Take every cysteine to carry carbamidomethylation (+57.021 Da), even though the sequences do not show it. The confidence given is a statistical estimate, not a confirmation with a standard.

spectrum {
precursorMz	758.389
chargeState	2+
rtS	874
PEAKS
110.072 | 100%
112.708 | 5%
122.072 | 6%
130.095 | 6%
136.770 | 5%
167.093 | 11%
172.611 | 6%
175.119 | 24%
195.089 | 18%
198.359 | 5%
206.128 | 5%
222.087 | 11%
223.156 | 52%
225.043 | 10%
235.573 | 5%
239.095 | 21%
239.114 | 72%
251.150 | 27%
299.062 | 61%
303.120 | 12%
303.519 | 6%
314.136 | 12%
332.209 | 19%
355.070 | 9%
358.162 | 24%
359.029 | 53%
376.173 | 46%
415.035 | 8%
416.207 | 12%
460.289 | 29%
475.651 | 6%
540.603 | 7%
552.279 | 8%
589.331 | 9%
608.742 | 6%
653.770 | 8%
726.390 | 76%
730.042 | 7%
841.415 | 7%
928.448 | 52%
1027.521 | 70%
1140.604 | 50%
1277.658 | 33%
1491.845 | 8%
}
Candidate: THHLVSDHEATLR, probability 99%
Modified residues: none; Theoretical neutral mass: 1514.7590 Da; Matched intensity: 65%; Order not shown by the fragments: T1-H2, A10-L12
Ion assignments:
110.07: immonium H
175.12: y1+
223.16: HL-CO internal
239.11: b2+
251.15: HL internal
358.16: b3-H2O+
376.17: b3+
460.29: y4+
589.33: y5+
726.39: y6+
841.42: y7+
928.45: y8+
1027.52: y9+
1140.60: y10+
1277.66: y11+

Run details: Taxon: Homo sapiens. Conditions of this sample: strain: EBV-transformed B-lymphoblastoid cell line; material: cells; medium: RPMI with 10% fetal calf serum; extract: HLA-DQ bound peptides, anti-DQ affinity purification and acid elution; method: nano-LC C18, Q Exactive data-dependent acquisition, positive mode. Fragmentation method: HCD.